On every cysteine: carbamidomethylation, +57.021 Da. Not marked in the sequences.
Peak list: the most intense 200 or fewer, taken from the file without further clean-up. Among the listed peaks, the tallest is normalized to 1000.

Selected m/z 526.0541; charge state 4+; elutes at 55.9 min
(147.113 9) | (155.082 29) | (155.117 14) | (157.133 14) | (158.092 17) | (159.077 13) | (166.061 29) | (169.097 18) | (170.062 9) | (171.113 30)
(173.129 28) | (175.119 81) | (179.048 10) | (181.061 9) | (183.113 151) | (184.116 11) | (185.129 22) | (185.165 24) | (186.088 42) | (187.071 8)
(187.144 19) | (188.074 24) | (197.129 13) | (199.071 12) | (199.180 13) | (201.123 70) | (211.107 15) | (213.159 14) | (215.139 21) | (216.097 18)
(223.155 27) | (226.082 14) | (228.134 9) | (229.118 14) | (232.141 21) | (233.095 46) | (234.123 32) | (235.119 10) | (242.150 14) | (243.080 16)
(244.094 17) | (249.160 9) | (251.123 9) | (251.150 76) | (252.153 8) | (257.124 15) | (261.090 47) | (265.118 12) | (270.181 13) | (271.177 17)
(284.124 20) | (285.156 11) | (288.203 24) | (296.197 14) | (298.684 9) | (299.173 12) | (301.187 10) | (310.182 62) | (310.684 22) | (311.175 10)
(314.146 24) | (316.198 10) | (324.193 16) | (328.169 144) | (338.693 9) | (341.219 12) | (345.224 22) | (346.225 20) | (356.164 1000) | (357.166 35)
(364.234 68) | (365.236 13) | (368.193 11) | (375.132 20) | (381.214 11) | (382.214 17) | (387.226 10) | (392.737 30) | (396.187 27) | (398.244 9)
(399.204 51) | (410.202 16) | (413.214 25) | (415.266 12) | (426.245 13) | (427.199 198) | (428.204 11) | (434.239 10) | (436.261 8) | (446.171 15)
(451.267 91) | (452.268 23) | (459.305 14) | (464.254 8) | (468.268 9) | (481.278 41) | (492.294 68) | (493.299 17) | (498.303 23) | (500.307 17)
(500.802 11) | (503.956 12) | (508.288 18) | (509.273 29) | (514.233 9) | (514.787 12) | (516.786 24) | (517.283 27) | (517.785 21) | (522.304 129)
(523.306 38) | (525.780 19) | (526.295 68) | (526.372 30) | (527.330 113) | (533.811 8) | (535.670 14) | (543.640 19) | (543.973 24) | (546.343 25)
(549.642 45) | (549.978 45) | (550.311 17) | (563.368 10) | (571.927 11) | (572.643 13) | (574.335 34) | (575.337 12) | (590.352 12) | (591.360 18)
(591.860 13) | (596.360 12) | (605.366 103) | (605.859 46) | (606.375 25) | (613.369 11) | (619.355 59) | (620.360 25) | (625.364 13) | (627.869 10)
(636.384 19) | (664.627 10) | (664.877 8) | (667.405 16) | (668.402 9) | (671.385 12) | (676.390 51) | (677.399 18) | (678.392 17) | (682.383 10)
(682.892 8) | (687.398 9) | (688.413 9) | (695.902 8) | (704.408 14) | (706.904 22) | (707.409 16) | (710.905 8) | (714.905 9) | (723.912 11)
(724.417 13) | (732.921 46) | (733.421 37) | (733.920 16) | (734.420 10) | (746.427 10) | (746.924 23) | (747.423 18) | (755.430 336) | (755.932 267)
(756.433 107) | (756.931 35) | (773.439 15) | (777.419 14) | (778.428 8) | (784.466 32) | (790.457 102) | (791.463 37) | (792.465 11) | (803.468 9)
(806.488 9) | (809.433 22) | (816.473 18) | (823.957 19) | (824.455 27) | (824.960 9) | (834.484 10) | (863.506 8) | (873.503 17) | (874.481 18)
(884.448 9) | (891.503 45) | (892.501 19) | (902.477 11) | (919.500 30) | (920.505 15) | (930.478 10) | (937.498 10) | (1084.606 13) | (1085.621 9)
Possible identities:
- EVLLHPATRPLPTGPAYLR	99%
Molecular formula: C97H157N27O25
Error: +1.4 ppm
Backbone bonds with an ion: 14 of 18
Precursor neutral mass: 2100.187 Da
Order taken from the database: E1-V2, T8-R9, P10-L11
Peak identities: 158.092 -> y1-17 | 175.119 -> y1 | 201.123 -> a2 | 211.107 -> b2-18 | 229.118 -> b2 | 271.177 -> y2-17 | 288.203 -> y2 | 310.182 -> y5^2 | 310.684 -> y5^2 iso1 | 324.193 -> b3-18 | 338.693 -> y6^2 | 364.234 -> internal LLH | 365.236 -> internal LLH iso1 | 426.245 -> internal PATR | 434.239 -> y3-17 | 451.267 -> y3 | 452.268 -> y3 iso1 | 503.956 -> y14^3 | 522.304 -> y4 | 523.306 -> y4 iso1 | 533.811 -> y10-18^2 | 549.642 -> y15^3 | 549.978 -> y15^3 iso1 | 550.311 -> y15^3 iso2 | 574.335 -> b5-18 | 575.337 -> b5-18 iso1 | 619.355 -> y5 | 620.360 -> y5 iso1 | 636.384 -> internal PATRPL | 671.385 -> y12^2 | 704.408 -> b13-18^2 | 706.904 -> y13^2 | 707.409 -> y13^2 iso1 | 732.921 -> b14-18^2 | 733.421 -> b14-18^2 iso1 | 733.920 -> b14-18^2 iso2 | 734.420 -> b14-18^2 iso3 | 746.427 -> y14-18^2 | 746.924 -> y14-17^2 | 747.423 -> y14-17^2 iso1 | 755.430 -> y14^2 | 755.932 -> y14^2 iso1 | 756.433 -> y14^2 iso2 | 756.931 -> y14^2 iso3 | 777.419 -> y7 | 778.428 -> y7 iso1 | 790.457 -> b15^2 | 823.957 -> y15^2 | 824.455 -> y15^2 iso1 | 824.960 -> y15^2 iso2 | 874.481 -> y8 | 1084.606 -> y10
Probably co-isolated: MENALFLGR (2+), giving 232.141 -> y2 | 261.090 -> b2 | 345.224 -> y3 | 375.132 -> b3 | 446.171 -> b4 | 492.294 -> y4 | 919.500 -> y8

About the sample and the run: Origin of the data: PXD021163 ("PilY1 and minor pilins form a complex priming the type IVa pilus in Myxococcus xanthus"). In terms of species, the sample is from Myxococcus xanthus DK 1622. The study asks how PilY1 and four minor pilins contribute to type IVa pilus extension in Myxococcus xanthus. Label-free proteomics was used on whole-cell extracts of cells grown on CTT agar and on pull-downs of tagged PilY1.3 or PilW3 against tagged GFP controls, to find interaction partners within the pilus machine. Recorded for this sample: strain: DK1622 derivative. Digestion enzyme: trypsin. MS/MS acquired on Q Exactive.